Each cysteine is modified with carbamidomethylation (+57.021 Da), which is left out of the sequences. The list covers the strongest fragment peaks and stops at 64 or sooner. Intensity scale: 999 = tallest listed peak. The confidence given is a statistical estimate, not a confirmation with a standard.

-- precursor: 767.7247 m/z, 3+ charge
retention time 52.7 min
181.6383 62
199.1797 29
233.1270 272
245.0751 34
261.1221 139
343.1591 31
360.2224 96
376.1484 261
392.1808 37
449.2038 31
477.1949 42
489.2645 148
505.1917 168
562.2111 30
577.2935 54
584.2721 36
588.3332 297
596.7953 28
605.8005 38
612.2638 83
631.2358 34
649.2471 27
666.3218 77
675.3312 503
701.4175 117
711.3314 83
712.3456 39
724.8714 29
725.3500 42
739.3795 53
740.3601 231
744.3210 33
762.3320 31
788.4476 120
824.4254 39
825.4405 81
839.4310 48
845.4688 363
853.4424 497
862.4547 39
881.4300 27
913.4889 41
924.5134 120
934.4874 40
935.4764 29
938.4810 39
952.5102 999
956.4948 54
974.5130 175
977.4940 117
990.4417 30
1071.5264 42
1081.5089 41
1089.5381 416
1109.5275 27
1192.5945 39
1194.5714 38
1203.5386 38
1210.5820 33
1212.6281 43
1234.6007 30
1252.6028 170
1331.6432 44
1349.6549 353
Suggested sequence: KLGYDYLVPYDEGSIVENVK (prob. 99%)
Mods: none | Monoisotopic mass: 2300.1576 Da | Precursor mass error: -2.3 ppm | Bond coverage: 13 of 19 | Observed mass: 2300.152 Da | Order not shown by the fragments: K1-D5, N18-K20
Ion assignments: y3 (360.22), y4 (489.26), y5 (588.33), y6 (701.42), y7 (788.45), y8 (845.47), y9 (974.51), y10 (1089.54), y11 (1252.60), y12 (1349.65), y12 2+ (675.33), y13 2+ (724.87), b5 (577.29), b6 (740.36), b7 (853.44), b8 (952.51), b10 (1212.63), y9-H2O (956.49), y10-H2O (1071.53), y11-H2O (1234.60), y12-H2O (1331.64), y12-H2O 2+ (666.32), b8-NH3 (935.48), a8 (924.51), int(PY-CO) (233.13), int(DE) (245.08), int(PY) (261.12), int(VEN) (343.16), int(PYD) (376.15), int(DYL) (392.18), int(LGYD) (449.20), int(PYDE) (505.19), int(PYDEG) (562.21), int(PYDEGS) (649.25)

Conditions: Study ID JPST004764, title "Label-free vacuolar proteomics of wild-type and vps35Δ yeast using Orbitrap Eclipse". The sample analysed here came from Saccharomyces cerevisiae. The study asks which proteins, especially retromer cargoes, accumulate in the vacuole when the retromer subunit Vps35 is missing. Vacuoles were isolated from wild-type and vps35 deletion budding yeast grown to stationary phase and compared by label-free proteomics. Conditions of this sample: strain: BY4741; material: isolated vacuoles; genotype: vps35 deletion; time: stationary phase. The proteins were cleaved with trypsin. The fragmentation method was HCD, and the measurements were made on Orbitrap Eclipse.